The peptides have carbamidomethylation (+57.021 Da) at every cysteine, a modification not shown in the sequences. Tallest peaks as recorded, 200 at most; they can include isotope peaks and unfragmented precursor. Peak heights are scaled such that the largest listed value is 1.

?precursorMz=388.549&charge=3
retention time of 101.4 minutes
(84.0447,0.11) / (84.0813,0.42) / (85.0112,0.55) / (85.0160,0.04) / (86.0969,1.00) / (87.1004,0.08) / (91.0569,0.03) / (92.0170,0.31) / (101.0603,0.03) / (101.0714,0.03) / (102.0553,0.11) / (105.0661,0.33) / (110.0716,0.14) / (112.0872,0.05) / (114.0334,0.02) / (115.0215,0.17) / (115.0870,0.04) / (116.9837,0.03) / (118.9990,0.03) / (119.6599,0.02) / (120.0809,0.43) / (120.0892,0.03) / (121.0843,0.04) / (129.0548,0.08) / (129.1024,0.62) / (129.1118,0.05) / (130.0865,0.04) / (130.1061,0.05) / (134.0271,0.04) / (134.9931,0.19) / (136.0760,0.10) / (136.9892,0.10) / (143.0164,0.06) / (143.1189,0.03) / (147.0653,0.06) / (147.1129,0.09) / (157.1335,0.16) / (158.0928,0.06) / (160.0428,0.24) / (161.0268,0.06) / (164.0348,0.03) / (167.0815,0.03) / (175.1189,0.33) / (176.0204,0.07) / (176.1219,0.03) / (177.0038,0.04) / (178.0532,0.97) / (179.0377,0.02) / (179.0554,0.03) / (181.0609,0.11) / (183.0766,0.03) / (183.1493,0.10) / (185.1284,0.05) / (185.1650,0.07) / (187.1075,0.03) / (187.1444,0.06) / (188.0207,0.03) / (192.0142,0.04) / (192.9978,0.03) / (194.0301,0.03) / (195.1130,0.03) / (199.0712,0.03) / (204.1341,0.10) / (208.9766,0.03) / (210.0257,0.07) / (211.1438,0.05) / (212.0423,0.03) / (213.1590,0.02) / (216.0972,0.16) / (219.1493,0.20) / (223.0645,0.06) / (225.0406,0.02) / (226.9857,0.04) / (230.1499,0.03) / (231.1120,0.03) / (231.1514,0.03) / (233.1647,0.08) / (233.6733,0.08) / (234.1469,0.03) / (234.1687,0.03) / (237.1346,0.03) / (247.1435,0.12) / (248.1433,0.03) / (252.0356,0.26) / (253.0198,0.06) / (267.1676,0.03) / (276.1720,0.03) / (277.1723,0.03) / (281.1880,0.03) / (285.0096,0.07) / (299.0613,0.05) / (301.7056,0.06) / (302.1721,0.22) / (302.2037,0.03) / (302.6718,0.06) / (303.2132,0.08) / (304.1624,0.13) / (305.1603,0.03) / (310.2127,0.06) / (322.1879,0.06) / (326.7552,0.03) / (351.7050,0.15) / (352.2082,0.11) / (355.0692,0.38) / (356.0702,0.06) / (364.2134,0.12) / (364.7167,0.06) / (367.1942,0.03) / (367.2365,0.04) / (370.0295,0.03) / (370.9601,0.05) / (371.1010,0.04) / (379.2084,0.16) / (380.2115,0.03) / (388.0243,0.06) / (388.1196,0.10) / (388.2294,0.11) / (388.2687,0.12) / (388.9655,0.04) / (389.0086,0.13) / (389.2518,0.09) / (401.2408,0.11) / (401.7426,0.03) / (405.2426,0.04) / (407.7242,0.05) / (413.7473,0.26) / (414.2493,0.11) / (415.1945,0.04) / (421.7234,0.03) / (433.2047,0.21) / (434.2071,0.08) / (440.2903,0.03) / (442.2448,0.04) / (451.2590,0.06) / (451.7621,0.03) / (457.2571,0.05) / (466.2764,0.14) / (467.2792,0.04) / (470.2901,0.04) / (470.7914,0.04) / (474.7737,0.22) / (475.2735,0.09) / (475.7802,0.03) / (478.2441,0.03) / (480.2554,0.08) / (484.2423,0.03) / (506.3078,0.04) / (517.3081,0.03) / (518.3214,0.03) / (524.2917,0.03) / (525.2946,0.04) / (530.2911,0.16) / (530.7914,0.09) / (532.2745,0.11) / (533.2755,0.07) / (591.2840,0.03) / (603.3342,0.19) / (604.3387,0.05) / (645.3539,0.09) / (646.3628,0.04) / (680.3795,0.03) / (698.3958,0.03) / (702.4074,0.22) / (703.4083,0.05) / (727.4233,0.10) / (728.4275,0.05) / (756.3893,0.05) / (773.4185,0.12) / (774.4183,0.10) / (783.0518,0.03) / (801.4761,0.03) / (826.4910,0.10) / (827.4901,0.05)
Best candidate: SQFVVHYKR - 99%
Mods: none; Calculated monoisotopic mass: 1162.6247 Da; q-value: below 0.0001; Observed mass: 1162.625 Da
Matched peaks:
imm. Q-NH3: 84.0447
imm. K-NH3: 84.0813
imm. Q: 101.0714
imm. H: 110.0716
imm. R-NH3: 112.0872
imm. F: 120.0809
imm. F M+1: 121.0843
imm. R: 129.1118
imm. Y: 136.0760
y1-NH3: 158.0928
y1: 175.1189
y1 M+1: 176.1219
b2-NH3: 199.0712
b2: 216.0972
y4++: 302.1721
y4++ M+1: 302.6718
y2: 303.2132
y5++: 351.7050
y5++ M+1: 352.2082
y6++: 401.2408
y6++ M+1: 401.7426
y3: 466.2764
y3 M+1: 467.2792
y7++: 474.7737
y7++ M+1: 475.2735
y8-NH3++: 530.2911
y8-NH3++ M+1: 530.7914
y4: 603.3342
y4 M+1: 604.3387
y5: 702.4074
y5 M+1: 703.4083
y6: 801.4761
Apparently also in the isolation window: LFKQLVEER [z=3] - y2 304.1624, b3 389.2518, y3 433.2047, y4 532.2745, y5 645.3539, y6 773.4185

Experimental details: The sample derives from Staphylococcus aureus. Recorded for this sample: material: cytoplasmic proteins; method: label-free nanoLC-MS/MS. The protein sample was treated with trypsin for digestion.